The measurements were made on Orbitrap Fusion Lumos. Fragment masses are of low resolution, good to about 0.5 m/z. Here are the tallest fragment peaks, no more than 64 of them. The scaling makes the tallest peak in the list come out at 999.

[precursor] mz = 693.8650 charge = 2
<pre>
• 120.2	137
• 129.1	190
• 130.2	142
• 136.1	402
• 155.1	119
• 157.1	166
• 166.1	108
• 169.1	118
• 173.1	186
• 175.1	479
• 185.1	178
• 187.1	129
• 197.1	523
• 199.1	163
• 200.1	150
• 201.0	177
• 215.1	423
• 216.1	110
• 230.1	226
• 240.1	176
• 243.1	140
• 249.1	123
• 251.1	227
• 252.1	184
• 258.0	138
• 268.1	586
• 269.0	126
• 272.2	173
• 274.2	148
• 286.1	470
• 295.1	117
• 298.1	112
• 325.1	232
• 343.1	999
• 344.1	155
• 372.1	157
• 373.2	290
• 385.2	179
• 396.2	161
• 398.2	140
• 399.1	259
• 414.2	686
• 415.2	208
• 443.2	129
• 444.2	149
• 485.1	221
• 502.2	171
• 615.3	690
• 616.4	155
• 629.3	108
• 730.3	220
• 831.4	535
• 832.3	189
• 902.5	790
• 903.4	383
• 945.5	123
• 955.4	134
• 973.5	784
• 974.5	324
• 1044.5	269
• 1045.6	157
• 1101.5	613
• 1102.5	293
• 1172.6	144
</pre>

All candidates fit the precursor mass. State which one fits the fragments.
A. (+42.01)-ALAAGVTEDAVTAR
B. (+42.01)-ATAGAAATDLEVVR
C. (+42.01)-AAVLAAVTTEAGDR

Candidate B.

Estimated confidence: 99%
Marked peaks: 175.1 y1+; 274.2 y2+; 373.2 y3+; 502.2 y4+; 615.3 y5+; 730.3 y6+; 831.4 y7+; 902.5 y8+; 973.5 y9+; 1044.5 y10+; 1101.5 y11+; 1172.6 y12+; 215.1 b2+; 286.1 b3+; 343.1 b4+; 414.2 b5+; 485.1 b6+; 157.1 y1-H2O+; 197.1 b2-H2O+; 268.1 b3-H2O+; 325.1 b4-H2O+; 396.2 b5-H2O+; 187.1 a2+; 258.0 a3+; 415.2 b5+ isotope; 616.4 y5+ isotope; 832.3 y7+ isotope; 903.4 y8+ isotope; 974.5 y9+ isotope; 1045.6 y10+ isotope; 1102.5 y11+ isotope